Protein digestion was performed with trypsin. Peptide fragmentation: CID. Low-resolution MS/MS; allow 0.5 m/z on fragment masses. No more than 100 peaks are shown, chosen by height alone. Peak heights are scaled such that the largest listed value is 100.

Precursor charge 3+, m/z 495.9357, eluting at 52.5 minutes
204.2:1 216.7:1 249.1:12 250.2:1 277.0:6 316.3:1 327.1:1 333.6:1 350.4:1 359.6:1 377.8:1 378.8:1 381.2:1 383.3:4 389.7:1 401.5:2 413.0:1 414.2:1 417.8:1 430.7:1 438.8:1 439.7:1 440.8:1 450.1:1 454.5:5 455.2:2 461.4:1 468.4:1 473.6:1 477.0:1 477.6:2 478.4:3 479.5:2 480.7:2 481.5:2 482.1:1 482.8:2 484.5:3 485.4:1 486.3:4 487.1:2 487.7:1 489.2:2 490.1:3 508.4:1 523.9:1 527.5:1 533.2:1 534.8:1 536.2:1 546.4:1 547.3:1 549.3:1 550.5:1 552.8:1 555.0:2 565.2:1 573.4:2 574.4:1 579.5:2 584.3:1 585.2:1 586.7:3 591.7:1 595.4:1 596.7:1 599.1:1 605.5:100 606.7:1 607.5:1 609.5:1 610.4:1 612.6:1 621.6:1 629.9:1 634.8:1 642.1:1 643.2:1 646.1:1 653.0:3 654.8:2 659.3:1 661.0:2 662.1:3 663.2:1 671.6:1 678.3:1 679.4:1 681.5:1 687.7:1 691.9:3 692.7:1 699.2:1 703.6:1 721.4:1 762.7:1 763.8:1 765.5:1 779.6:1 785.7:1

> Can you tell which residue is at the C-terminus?
Lysine, symbol K.

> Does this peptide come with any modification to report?
No, there is none to report.

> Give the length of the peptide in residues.
It has 12 residues.

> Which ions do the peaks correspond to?
y6²⁺ at 383.3; y9²⁺ +DID at 555.0; y10²⁺ +T at 605.5; b2 +YI at 277.0; b8²⁺ at 454.5; y11-H2O²⁺ at 653.0; a2 at 249.1; precursor-H2O³⁺ at 490.1

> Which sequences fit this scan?
YITDIDVSYIRK
Est. probability: 0.99
Other contenders: none

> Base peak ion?
m/z 605.5 is labelled y10²⁺, which refers to the last 10 residues (TDIDVSYIRK), charge 2+.

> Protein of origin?
NADH dehydrogenase [ubiquinone] 1 alpha subcomplex subunit 9, mitochondrial (A0A8W8N6W0), residues 304 to 315 (other genes whose proteins hold it: 5).

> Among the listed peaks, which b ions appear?
b2 and b8.